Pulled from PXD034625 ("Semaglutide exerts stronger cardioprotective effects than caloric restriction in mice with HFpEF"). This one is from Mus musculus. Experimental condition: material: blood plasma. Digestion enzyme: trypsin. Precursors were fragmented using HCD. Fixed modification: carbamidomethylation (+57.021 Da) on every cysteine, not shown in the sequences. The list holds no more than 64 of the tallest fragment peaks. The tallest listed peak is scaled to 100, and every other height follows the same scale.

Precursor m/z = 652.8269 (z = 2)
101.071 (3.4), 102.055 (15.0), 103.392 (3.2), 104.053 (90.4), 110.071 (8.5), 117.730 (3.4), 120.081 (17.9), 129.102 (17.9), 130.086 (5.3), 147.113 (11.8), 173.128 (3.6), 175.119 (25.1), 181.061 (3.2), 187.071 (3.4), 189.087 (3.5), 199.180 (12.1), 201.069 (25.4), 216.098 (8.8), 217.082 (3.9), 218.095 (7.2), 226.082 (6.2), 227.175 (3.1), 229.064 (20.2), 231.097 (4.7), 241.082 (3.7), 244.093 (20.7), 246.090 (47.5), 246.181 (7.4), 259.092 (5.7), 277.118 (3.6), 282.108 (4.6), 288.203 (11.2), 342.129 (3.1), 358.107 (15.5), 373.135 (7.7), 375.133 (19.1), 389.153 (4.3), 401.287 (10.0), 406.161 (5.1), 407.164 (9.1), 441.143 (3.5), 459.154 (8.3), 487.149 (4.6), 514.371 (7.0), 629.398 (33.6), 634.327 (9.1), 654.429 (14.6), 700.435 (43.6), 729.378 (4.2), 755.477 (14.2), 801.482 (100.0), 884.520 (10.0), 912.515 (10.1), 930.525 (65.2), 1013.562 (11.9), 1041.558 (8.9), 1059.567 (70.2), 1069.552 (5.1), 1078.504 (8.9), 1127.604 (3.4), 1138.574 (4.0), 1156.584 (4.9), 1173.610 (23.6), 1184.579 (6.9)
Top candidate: MNEETAS[+27.9949]LLLR
Confidence in the match: 0.90
Other candidates: -
PTMs: formylation on S7
Monoisotopic mass: 1303.6442 Da
Precursor error: -3.8 ppm
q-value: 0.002
Annotation: y(7) = 801.48, immonium M = 104.05, y(9) = 1059.57, y(8) = 930.53, b(2) = 246.09, y(6) = 700.44, y(5) = 629.40, y(1) = 175.12, y(10) = 1173.61, int(NE) = 244.09, b(2)-NH3 = 229.06, b(3) = 375.13, b(3)-NH3 = 358.11, immonium E = 102.06, int(LL-CO) = 199.18, y(2) = 288.20, y(8)-H2O = 912.52, y(3) = 401.29, y(9)-H2O = 1041.56, int(NE-CO) = 216.10, int(NEE) = 373.14, a(2) = 218.10, y(4) = 514.37, int(NE-H2O) = 226.08, int(EE) = 259.09, y(10)-NH3 = 1156.58, int(ET) = 231.10, b(4)-NH3 = 487.15, int(EE-H2O) = 241.08, int(AS[+27.9949]) = 187.07, int(LL) = 227.18